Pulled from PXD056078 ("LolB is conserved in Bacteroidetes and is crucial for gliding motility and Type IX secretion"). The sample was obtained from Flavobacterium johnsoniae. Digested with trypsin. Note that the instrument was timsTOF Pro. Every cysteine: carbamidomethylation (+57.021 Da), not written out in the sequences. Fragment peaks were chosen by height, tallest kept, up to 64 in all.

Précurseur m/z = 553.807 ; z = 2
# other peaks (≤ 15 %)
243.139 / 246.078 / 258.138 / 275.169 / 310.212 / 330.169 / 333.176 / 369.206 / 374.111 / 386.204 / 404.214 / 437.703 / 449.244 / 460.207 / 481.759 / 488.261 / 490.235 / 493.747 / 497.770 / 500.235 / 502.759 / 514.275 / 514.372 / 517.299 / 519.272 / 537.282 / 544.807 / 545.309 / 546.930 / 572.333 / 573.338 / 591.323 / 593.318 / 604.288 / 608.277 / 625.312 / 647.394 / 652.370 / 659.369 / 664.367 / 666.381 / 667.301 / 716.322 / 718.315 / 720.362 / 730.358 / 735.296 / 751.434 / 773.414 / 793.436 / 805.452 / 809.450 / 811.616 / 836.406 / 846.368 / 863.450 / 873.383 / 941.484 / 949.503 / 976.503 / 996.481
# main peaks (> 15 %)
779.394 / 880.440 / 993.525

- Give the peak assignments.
  275.17	y2
310.21	b3-H2O
386.20	y3-H2O
404.21	y3
488.26	y8-H2O²⁺
517.30	y4
544.81	precursor-H2O²⁺
664.37	y5
779.39	y6
880.44	y7
976.50	y8-NH3
993.53	y8

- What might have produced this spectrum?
  1. ILTDFIEQK | 0.99

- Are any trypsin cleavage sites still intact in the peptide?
  Missed cleavages: none.

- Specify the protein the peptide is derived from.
  Acetyltransferase (GNAT) family protein (SAMN05444388_101885, A0A1M6PVZ0), residues 100 to 108.